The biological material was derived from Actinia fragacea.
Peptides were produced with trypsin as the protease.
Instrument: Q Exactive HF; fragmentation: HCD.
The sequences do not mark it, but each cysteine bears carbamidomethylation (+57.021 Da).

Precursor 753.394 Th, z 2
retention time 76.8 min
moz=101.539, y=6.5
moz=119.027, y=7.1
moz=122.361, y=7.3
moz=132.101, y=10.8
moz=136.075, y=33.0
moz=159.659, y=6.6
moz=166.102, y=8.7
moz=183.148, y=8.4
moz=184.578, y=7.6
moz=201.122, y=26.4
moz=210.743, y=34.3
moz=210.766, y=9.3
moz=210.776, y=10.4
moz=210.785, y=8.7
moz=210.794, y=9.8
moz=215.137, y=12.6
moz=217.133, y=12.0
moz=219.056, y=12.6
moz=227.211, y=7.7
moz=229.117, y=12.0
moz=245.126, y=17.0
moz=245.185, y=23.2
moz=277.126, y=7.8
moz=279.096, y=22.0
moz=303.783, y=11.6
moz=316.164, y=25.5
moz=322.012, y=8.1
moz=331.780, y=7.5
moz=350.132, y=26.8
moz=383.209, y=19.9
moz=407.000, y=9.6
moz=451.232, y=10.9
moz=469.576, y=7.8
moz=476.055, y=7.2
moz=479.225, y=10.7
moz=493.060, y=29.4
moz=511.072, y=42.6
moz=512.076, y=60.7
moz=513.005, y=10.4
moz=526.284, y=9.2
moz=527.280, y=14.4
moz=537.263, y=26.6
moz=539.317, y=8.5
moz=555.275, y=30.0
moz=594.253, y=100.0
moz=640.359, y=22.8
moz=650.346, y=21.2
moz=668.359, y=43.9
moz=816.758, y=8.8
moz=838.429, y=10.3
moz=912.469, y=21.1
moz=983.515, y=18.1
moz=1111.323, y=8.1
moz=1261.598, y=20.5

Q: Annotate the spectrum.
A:
y1	132.10
Imm-Y	136.08
b2	215.14
y2	245.19
internal PFA	316.16
internal AYD	350.13
internal PFAY	479.23
a6	527.28
b6-18	537.26
b6	555.28
internal PFAYD	594.25
a7	640.36
b7-18	650.35
b7	668.36
y7	838.43
b9	912.47
b10	983.52
b12	1261.60

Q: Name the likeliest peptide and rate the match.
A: ITEGGPLPFAYDIL
ID confidence: very strong

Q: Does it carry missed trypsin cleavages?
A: Missed cleavages: none.

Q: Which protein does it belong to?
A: GFP-like non-fluorescent chromoprotein FP595 (LOC116302120, A0A6P8ILA5, Actinia tenebrosa), residues 45 to 58; the same sequence is also encoded elsewhere (other genes: 6).